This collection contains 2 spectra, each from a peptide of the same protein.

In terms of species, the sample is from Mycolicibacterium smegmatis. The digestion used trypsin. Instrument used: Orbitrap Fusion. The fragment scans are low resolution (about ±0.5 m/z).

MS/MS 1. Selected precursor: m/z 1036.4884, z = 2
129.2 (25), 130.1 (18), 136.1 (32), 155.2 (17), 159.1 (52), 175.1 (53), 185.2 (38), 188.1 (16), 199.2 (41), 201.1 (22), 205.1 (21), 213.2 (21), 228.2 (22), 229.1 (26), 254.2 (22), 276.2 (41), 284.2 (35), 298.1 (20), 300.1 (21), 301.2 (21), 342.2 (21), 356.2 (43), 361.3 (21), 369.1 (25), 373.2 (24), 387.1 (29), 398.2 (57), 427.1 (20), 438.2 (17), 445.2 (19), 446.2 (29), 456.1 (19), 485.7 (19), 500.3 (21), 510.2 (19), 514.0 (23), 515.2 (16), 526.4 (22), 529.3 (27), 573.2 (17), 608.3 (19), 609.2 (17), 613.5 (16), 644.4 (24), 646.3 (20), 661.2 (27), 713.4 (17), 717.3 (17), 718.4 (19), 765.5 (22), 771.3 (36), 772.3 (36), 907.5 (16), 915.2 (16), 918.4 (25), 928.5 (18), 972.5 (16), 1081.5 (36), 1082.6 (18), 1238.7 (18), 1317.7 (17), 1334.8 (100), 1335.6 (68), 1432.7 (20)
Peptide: GM(ox)AFSVEPGVYFPGQWGAR - secure, 99%
Annotated peaks: Imm-Y 136.1, Imm-W 159.1, y1 175.1, b2 205.1, y2-H2O 228.2, y2-NH3 229.1, b3 276.2, b5 510.2, y7 771.3, y8 918.4, y9 1081.5, y9 13C 1082.6, y12-NH3 1317.7, y12 1334.8, y12 13C 1335.6

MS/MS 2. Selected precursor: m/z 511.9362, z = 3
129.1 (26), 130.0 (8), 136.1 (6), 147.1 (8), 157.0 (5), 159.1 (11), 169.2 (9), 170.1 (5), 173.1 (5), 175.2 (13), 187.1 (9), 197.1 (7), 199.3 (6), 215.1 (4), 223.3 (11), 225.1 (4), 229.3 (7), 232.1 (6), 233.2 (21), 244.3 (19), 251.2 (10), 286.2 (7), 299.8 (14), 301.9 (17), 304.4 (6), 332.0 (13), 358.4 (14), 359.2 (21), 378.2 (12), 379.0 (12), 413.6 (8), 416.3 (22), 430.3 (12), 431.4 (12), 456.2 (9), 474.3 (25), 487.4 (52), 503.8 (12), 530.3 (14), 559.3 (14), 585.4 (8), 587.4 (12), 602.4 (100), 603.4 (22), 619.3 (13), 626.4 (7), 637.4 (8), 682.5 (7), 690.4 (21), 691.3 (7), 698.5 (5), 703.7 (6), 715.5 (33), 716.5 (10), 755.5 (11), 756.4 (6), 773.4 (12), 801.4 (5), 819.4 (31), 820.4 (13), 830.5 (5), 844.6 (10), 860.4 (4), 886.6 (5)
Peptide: M(ox)IKDDAEIDALRK - secure, 99%
Annotated peaks: y1-H2O 129.1, y1 147.1, a2 233.2, y4^2+ 244.3, y2-NH3 286.2, y5^2+ 301.9, y6^2+ 358.4, y3 416.3, y4 487.4, y5-NH3 585.4, y5 602.4, y5 13C 603.4, b5 619.3, y11^2+ 637.4, b6 690.4, b6 13C 691.3, y6 715.5, y6 13C 716.5, b7-H2O 801.4, b7 819.4, b7 13C 820.4, y7 844.6

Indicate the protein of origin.
Dipeptidase pepE (pepE, I7GCC9).

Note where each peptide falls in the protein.
MIKDDAEIDALRK (145-157), GMAFSVEPGVYFPGQWGAR (329-347).

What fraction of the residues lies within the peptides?
The peptides include 32 of the 375 residues of the protein (9%).